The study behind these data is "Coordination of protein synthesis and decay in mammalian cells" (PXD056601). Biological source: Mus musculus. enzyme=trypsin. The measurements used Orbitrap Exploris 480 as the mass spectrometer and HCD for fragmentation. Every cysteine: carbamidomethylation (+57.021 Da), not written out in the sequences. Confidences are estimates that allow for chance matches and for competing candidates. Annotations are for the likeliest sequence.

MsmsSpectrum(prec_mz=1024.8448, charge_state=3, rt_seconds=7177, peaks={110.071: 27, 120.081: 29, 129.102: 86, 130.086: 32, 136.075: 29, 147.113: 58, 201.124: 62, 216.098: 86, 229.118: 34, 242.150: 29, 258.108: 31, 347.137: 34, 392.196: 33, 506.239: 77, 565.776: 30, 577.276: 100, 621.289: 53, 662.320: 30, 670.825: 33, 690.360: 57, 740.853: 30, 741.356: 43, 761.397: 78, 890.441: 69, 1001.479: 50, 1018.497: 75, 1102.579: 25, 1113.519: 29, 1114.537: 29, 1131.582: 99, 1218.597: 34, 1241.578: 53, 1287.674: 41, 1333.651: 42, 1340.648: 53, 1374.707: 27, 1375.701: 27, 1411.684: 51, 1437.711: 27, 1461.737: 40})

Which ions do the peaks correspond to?
147.113 = y1 +K; 392.196 = y3 +NM; 506.239 = y4 +N; 577.276 = y5 +A; 690.360 = y6 +L; 761.397 = y7 +A; 890.441 = y8 +E; 1018.497 = y9 +Q; 1131.582 = y10 +I; 1287.674 = y12 +GV; 1374.707 = y13 +S; 1461.737 = y14 +S; 229.118 = b2 +EV; 1113.519 = b9; 1241.578 = b10 +Q; 621.289 = b10²⁺; 1340.648 = b11 +V; 670.825 = b11²⁺; 1411.684 = b12 +A; 129.102 = y1-H2O; 130.086 = y1-NH3; 1001.479 = y9-NH3; 740.853 = b13-H2O²⁺; 201.124 = a2; 242.150 = internal IQ; 258.108 = internal EQ; 741.356 = b13-H2O²⁺ 13C; 1375.701 = y13 13C

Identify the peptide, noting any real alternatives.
{"EVEQNLERDQVASLSSGVIQEALANNMK": "very high"}